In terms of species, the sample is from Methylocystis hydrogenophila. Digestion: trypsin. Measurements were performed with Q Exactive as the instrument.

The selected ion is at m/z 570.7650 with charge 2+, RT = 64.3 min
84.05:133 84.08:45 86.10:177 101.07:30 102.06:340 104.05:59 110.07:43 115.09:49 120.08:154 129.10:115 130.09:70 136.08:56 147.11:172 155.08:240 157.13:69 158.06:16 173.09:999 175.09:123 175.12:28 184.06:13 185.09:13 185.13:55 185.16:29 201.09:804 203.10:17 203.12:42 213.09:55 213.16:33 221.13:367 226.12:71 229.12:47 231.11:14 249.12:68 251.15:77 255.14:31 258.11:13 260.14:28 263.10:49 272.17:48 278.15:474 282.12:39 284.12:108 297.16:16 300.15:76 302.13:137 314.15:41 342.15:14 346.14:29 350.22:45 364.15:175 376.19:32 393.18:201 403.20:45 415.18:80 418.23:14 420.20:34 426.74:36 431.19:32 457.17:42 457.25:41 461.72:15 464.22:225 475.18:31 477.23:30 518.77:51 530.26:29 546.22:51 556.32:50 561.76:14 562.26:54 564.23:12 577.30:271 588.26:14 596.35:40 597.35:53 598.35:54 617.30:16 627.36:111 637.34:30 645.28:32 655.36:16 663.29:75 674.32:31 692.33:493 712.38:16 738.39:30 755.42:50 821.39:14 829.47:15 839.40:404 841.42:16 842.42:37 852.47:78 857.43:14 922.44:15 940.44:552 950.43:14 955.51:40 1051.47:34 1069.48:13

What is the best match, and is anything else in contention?
AETFDLADMK
P(correct): 99%

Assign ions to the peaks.
a2 173.09, b2 201.09, y8 940.44, y6 692.33, y2 278.15, y7 839.40, internal TF-CO 221.13, E immonium 102.06, y5 577.30, y4 464.22, y3 393.18, L/I immonium 86.10, internal TFD 364.15, y1 147.11, F immonium 120.08, b3 302.13, E-H2O immonium 84.05, y1-H2O 129.10, b3-H2O 284.12, internal DLAD 415.18, internal DLA 300.15, y1-NH3 130.09, internal LA-CO 157.13, internal TF 249.12, M immonium 104.05, internal LA 185.13, precursor-NH3++ 562.26, b5-H2O 546.22, internal FD 263.10, internal DL 229.12, K-NH3 immonium 84.08, y7++ 420.20, y9-H2O 1051.47, b4-H2O 431.19, internal FDL 376.19, y6-H2O 674.32, internal TFDL 477.23, internal TFD-H2O 346.14, y2-H2O 260.14, y8-H2O 922.44, y8-H2O++ 461.72, internal TF-H2O 231.11, y7-H2O 821.39, precursor-H2O++ 561.76, y9 1069.48, b5 564.23

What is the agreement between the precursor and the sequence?
Theoretical m/z 570.7657; mass error -1.3 ppm.

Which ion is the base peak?
m/z 173.09 = a2; the first 2 residues (AE), charge 1+, minus CO.

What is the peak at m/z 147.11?
m/z 147.11 is due to y1, that is, the last residue (K), charge 1+.

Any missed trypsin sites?
No site was missed.